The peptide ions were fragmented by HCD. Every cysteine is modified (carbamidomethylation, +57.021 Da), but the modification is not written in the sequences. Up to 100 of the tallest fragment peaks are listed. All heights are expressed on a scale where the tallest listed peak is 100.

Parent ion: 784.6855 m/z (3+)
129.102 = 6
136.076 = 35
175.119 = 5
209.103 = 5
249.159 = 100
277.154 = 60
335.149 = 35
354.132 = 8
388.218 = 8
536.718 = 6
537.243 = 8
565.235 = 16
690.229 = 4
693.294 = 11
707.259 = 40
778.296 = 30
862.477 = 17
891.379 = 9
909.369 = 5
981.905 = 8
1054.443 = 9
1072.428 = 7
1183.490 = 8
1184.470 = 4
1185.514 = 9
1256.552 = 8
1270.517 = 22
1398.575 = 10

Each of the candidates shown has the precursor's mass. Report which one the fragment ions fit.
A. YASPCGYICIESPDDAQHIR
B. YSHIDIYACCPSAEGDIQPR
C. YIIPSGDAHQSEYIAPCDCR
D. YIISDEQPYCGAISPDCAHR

C, namely YIIPSGDAHQSEYIAPCDCR.

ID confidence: 0.99
Ion assignments: 175.119 y1 +R | 335.149 y2 +C | 707.259 y5 +PCD | 354.132 y5++ | 778.296 y6 +A | 891.379 y7 +I | 1054.443 y8 +Y | 1183.490 y9 +E | 1270.517 y10 +S | 1398.575 y11 +Q | 981.905 y17++ | 277.154 b2 +YI | 690.229 y5-NH3 | 249.159 a2 | 209.103 internal AH | 565.235 internal PSGDAH | 136.076 immonium Y